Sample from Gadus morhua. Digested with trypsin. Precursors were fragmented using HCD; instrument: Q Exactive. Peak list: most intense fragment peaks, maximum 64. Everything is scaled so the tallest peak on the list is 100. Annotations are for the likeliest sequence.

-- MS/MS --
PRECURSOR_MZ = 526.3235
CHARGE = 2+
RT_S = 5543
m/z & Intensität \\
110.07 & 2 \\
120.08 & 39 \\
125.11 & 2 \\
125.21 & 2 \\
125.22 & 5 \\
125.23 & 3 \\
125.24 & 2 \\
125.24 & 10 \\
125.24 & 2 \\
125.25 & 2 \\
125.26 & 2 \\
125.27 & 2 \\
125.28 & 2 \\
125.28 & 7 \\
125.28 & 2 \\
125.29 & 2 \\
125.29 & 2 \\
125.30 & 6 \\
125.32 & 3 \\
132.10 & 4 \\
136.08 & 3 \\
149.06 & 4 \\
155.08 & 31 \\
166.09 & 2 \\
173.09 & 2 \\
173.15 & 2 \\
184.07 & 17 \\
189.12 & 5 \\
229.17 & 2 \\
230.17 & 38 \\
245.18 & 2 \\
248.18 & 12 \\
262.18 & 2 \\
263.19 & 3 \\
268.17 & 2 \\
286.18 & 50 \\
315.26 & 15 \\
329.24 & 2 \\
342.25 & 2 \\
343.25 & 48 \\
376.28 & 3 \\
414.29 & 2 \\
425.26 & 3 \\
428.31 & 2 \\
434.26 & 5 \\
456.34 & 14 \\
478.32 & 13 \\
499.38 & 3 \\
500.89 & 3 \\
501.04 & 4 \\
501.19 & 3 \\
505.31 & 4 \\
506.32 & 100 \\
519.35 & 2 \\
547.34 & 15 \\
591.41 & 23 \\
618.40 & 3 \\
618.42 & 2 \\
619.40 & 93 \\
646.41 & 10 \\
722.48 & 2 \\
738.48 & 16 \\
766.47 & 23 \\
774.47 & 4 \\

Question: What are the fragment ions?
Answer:
132.10	y1
189.12	y2
286.18	y3
343.25	b1
506.32	b2
619.40	b3
766.47	b4
268.17	y3-H2O
315.26	a1
478.32	a2
591.41	a3
738.48	a4
155.08	int. PG
120.08	F immonium
136.08	Y immonium
230.17	tag ion

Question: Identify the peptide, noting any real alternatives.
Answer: [TMT6plex]-LYLFPGL - 95%

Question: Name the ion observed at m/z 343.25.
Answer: Peak at m/z 343.25, assigned b1: the first residue (L), charge 1+.